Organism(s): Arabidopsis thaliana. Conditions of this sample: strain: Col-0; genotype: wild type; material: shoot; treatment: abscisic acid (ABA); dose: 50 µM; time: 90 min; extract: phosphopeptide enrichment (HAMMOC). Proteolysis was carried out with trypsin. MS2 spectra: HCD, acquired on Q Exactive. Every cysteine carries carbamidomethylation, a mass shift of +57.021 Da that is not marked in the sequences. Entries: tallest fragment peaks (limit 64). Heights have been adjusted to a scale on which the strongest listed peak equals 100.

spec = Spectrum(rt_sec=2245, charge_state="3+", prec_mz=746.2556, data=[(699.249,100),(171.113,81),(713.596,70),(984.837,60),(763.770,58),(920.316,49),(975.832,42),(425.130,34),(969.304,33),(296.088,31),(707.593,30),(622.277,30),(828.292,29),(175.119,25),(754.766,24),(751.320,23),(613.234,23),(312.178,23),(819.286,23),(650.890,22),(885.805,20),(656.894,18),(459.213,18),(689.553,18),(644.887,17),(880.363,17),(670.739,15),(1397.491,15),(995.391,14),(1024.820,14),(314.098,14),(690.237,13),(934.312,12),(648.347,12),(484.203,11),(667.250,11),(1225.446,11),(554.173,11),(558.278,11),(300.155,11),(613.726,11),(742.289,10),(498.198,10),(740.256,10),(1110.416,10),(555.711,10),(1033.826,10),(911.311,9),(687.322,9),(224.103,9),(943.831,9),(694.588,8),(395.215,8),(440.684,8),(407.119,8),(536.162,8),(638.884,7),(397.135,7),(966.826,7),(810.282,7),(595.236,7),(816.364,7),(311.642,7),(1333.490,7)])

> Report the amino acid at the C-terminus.
Arginine, written R.

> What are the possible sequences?
GLES(ph)DEEGDDDDEEYM(ox)HR
Est. probability: 0.99

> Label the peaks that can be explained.
171.113 [b2], 175.119 [y1], 300.155 [b3], 311.642 [y4^2], 312.178 [y2], 395.215 [y3-64], 440.684 [y6^2], 459.213 [y3], 484.203 [b5-98], 498.198 [y7^2], 555.711 [y8^2], 558.278 [y4-64], 622.277 [y4], 667.250 [y11-64^2], 670.739 [y10^2], 687.322 [y5-64], 689.553 [y16^3], 699.249 [y11^2], 713.596 [precursor-98^3], 740.256 [precursor-18^3], 742.289 [b7-98], 751.320 [y5], 754.766 [y12-18^2], 763.770 [y12^2], 816.364 [y6-64], 819.286 [y13-18^2], 828.292 [y13^2], 880.363 [y6], 885.805 [y14^2], 920.316 [y15-98^2], 969.304 [y15^2], 984.837 [y16-98^2], 995.391 [y7], 1024.820 [y16-18^2], 1033.826 [y16^2], 1110.416 [y8], 1225.446 [y9], 1333.490 [y11-64], 1397.491 [y11]